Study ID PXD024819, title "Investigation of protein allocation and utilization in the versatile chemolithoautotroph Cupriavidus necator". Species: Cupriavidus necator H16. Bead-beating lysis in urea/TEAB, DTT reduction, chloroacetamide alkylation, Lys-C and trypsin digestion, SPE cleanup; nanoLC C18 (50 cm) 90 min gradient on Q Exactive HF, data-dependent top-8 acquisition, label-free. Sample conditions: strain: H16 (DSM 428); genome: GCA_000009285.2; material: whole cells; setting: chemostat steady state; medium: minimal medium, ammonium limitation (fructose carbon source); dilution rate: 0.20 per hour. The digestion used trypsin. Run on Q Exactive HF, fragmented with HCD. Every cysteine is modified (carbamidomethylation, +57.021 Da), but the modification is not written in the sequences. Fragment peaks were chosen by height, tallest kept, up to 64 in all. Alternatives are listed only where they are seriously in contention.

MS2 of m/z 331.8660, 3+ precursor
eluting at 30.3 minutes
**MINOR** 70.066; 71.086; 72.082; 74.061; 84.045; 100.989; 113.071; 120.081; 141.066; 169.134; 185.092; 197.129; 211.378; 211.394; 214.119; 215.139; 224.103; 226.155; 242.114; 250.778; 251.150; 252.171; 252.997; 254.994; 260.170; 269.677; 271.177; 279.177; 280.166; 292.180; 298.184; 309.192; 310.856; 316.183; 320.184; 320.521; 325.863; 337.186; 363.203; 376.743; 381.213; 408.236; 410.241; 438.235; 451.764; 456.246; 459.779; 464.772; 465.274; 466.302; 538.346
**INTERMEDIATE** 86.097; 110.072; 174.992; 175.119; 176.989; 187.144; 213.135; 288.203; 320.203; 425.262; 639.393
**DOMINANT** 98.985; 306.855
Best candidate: VHLLEGGLR (confidence 0.30)
Precursor neutral mass: 992.576 Da
Explained peaks: 175.119 [y1+], 288.203 [y2+], 410.241 [b8++], 271.177 [y2-NH3+], 316.183 [b6-H2O++], 325.863 [precursor-H2O+++], 72.082 [imm(V)], 84.045 [imm(E-H2O)], 86.097 [imm(L/I)], 110.072 [imm(H)]